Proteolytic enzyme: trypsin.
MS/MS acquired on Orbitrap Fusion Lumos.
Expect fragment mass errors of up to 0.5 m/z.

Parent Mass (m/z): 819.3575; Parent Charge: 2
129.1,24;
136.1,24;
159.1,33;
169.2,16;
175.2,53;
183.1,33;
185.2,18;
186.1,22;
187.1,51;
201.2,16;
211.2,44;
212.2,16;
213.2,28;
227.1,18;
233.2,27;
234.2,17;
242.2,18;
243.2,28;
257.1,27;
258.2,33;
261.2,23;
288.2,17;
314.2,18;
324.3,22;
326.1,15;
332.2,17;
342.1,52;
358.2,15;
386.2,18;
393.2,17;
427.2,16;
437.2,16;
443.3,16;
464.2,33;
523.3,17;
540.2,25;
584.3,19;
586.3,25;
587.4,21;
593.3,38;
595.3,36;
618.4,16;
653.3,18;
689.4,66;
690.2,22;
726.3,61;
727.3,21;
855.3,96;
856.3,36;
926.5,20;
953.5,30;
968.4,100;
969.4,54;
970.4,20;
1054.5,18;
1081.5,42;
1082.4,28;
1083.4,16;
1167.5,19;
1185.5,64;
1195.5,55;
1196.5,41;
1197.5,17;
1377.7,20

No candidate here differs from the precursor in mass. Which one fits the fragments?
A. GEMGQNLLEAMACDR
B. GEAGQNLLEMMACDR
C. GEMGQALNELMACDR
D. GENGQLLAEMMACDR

(B)
b and y ion matches: 6 for A, 12 for B, 6 for C and 9 for D.

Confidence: 99%
Explained peaks: 159.1: a2; 169.2: b2-H2O; 175.2: y1; 187.1: b2; 258.2: b3; 393.2: y3; 443.3: b5; 464.2: y4; 540.2: b6-NH3; 595.3: y5; 653.3: b7-NH3; 726.3: y6 or y13²⁺; 855.3: y7; 856.3: y7 isotope; 968.4: y8; 969.4: y8 isotope; 1081.5: y9; 1082.4: y9 isotope; 1195.5: y10; 1196.5: y10 isotope